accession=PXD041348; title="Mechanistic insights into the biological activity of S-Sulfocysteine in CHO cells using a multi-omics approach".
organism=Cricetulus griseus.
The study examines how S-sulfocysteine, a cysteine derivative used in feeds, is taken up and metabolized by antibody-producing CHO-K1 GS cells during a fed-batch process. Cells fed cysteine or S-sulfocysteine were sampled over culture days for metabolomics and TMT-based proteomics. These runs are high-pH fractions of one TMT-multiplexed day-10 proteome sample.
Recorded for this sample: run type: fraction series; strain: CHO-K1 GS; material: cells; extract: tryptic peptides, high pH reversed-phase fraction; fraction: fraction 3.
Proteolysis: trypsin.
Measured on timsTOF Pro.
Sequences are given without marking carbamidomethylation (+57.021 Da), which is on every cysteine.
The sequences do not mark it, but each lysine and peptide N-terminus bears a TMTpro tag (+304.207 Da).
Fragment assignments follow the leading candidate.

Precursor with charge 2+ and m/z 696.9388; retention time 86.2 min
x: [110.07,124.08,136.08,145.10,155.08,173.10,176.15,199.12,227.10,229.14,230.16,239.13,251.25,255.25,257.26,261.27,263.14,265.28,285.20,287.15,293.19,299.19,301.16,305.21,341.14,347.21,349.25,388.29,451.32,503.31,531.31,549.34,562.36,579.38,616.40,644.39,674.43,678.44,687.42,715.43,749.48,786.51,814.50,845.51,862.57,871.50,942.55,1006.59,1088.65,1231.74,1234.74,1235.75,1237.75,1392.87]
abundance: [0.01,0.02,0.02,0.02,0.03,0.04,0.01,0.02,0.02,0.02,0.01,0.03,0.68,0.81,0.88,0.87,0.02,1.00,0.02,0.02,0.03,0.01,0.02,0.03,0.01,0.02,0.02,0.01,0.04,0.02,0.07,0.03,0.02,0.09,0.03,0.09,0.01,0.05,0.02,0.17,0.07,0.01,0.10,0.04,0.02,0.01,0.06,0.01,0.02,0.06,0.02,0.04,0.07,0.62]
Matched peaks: 451.32 = y1 | 579.38 = y2 | 678.44 = y3 | 749.48 = y4 | 862.57 = y5 | 531.31 = b2 | 644.39 = b3 | 715.43 = b4 | 814.50 = b5 | 942.55 = b6 | 503.31 = a2 | 616.40 = a3 | 1392.87 = parent | 305.21 = cleaved tag
Proposed sequence: PELAVQK
Confidence: 0.90
Runners-up: none close
Modified residues: only the fixed ones
Monoisotopic mass: 1391.8633 Da
Share of listed intensity explained: 22%
Backbone bonds with an ion: 5 of 6
Source protein: 26S proteasome non-ATPase regulatory subunit 7 (Psmd7, G3I018)
Location: 2-8